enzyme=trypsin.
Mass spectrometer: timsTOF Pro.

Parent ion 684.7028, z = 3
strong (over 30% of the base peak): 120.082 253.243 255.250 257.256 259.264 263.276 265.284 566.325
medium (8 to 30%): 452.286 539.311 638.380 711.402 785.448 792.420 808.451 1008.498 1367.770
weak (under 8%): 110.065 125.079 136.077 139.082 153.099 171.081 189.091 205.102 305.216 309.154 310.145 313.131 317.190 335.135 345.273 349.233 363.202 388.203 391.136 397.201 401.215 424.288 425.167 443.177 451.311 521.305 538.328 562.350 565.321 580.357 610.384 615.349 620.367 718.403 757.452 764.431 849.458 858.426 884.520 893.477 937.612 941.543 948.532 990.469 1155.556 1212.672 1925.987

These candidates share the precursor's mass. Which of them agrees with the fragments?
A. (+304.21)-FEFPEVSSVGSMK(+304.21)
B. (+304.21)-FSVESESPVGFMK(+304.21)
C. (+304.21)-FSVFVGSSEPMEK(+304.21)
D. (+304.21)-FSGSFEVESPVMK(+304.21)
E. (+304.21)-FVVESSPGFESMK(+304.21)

(C)
The matched b and y ions number 2 for A, 4 for B, 10 for C, 3 for D and 2 for E.

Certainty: 0.99
Interpreted peaks: 120.08 -> imm(F), 424.29 -> a1, 451.31 -> y1, 452.29 -> b1, 521.31 -> b2-H2O, 539.31 -> b2, 562.35 -> y2-H2O, 580.36 -> y2, 610.38 -> a3, 620.37 -> b3-H2O, 638.38 -> b3, 711.40 -> y3, 757.45 -> a4, 785.45 -> b4, 808.45 -> y4, 884.52 -> b5, 941.54 -> b6